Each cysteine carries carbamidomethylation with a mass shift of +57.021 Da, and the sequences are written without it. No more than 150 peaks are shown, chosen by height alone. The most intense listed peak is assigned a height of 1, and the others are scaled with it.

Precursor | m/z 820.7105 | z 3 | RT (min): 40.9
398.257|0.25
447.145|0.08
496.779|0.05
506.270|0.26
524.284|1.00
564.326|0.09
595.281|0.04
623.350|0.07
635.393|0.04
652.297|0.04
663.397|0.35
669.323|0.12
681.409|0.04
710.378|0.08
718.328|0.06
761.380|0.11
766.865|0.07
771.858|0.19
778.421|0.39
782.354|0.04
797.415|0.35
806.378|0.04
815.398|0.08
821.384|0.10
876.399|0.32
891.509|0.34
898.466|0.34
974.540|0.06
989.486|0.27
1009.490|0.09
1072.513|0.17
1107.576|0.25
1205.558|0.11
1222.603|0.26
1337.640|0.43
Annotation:
* 1337.640 = b11
* 669.323 = y12++
* 718.328 = y13-NH3++
* 806.378 = y7
Best candidate: CIVEETYIDLTTESPSSCEVK [toss-up]
Precursor neutral mass: 2459.110 Da

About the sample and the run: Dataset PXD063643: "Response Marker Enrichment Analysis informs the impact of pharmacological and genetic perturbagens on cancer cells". Species: Homo sapiens. Sample conditions: strain: MV4-11; material: acute myeloid leukaemia cell line cells; health: acute myeloid leukaemia; treatment: cytarabine; dose: 2 µM; time: 2 h; extract: phosphopeptide enrichment (TiO2). The digestion used trypsin. Note that the instrument was Q Exactive.